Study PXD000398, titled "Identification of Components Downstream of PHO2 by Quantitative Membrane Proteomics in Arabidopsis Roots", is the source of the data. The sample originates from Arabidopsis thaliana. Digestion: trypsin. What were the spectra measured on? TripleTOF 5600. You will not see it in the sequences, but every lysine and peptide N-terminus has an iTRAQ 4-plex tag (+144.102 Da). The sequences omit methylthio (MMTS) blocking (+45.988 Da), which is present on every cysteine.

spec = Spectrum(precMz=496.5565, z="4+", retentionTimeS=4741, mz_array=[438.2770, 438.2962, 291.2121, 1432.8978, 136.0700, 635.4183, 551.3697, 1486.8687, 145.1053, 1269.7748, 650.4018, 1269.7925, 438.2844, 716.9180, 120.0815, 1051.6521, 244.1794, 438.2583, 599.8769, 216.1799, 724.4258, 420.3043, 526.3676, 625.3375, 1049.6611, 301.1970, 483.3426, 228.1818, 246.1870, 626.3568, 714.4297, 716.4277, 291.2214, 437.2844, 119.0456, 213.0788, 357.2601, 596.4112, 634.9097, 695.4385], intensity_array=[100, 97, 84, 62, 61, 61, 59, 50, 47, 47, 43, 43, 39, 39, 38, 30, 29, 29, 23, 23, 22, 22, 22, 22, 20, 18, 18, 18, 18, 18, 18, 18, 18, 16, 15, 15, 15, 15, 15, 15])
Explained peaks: [(291.2121, "y1"), (438.2844, "y2"), (551.3697, "y3"), (714.4297, "y4"), (244.1794, "b1"), (357.2601, "b2"), (420.3043, "b5(2+)"), (599.8769, "b8(2+)"), (1269.7748, "b9"), (716.9180, "b10(2+)"), (216.1799, "a1"), (483.3426, "internal-PIK"), (120.0815, "imm F")]
Best match: VLPIKPDFAYIFK (confidence 99%)
Modified residues: only the fixed ones
Elemental formula: C91[13C]9H155N18[15N]3O20
Bond coverage: 8 of 12
Observed mass: 1982.197 Da